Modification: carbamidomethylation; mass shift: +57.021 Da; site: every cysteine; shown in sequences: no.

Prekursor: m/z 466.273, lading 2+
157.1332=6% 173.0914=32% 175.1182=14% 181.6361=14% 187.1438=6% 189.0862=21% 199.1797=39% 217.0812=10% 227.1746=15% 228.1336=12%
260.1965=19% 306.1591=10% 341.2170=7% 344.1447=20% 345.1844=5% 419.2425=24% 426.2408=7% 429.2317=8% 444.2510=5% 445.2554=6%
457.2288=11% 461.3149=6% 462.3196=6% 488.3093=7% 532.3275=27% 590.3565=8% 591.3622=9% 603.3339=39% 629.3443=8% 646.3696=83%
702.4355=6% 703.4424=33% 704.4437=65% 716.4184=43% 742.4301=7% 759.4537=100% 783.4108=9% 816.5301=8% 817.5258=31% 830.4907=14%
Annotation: [(175.1182, "y1 +R"), (306.1591, "y2 +M"), (419.2425, "y3 +L"), (532.3275, "y4 +L"), (646.3696, "y5 +N"), (759.4537, "y6 +L"), (830.4907, "y7 +A"), (173.0914, "b2 +TA"), (629.3443, "y5-NH3"), (742.4301, "y6-NH3"), (341.2170, "LNL internal")]
First choice: TALNLLMR - secure, 99%
Modifications: none
Formula: C40H74N12O11S
Calculated monoisotopic mass: 930.5321 Da
Intensity explained: 41%
From protein: FAS1 domain-containing protein YLR001C (YLR001C, Q07895)
Position in protein: 523-530

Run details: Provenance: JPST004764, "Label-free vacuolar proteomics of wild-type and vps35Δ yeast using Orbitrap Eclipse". The sample analysed here came from Saccharomyces cerevisiae. The study asks which proteins, especially retromer cargoes, accumulate in the vacuole when the retromer subunit Vps35 is missing. Vacuoles were isolated from wild-type and vps35 deletion budding yeast grown to stationary phase and compared by label-free proteomics. Sample details: strain: BY4741; material: isolated vacuoles; genotype: vps35 deletion; time: stationary phase. Cleaved with trypsin. Fragmentation: HCD; instrument: Orbitrap Eclipse.